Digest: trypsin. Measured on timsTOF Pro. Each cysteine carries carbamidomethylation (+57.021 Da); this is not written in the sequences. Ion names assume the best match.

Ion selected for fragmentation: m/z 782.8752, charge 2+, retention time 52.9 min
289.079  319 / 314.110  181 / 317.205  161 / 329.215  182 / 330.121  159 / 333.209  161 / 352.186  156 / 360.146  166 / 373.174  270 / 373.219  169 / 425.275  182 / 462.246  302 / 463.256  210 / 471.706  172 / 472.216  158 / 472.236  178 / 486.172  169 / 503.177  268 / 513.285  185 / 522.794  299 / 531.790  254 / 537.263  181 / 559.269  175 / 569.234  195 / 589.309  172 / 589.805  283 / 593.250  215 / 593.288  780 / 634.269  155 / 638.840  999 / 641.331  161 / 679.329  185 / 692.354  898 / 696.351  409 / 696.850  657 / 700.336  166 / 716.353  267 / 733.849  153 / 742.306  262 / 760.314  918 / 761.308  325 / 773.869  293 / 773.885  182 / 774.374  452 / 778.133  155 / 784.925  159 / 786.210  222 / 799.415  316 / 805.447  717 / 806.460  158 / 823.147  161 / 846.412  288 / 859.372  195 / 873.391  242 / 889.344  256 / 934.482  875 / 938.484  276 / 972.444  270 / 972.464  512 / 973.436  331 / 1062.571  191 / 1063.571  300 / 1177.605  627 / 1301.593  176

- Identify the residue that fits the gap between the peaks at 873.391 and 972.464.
  The peaks are 99.073 apart, matching valine (V) with residue mass 99.068.

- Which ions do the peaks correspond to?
  * 333.209 = y3 +SVK
* 462.246 = y4 +E
* 593.288 = y5 +M
* 692.354 = y6 +V
* 805.447 = y7 +L
* 934.482 = y8 +E
* 1062.571 = y9 +K
* 531.790 = y9^2
* 1177.605 = y10 +D
* 589.309 = y10^2
* 638.840 = y11^2 +V
* 696.351 = y12^2 +D
* 289.079 = b2 +[+42.0106]-MD
* 503.177 = b4 +VD
* 760.314 = b6 +KE
* 873.391 = b7 +L
* 972.464 = b8 +V
* 522.794 = y9-H2O^2
* 742.306 = b6-H2O
* 773.885 = prec-H2O^2
* 774.374 = prec-NH3^2
* 472.236 = int VDKE
* 696.850 = y12^2 isotope

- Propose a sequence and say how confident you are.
  [+42.0106]-MDVDKELVMESVK
Chance of being right: 99%

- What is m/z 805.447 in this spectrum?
  Peak m/z 805.447 -> y7: the last 7 residues (LVMESVK), charge 1+.

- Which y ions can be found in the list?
  y3, y4, y5, y6, y7, y8, y9, y10, y11 and y12.

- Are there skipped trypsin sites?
  The chain stayed uncut after K5, which makes 1.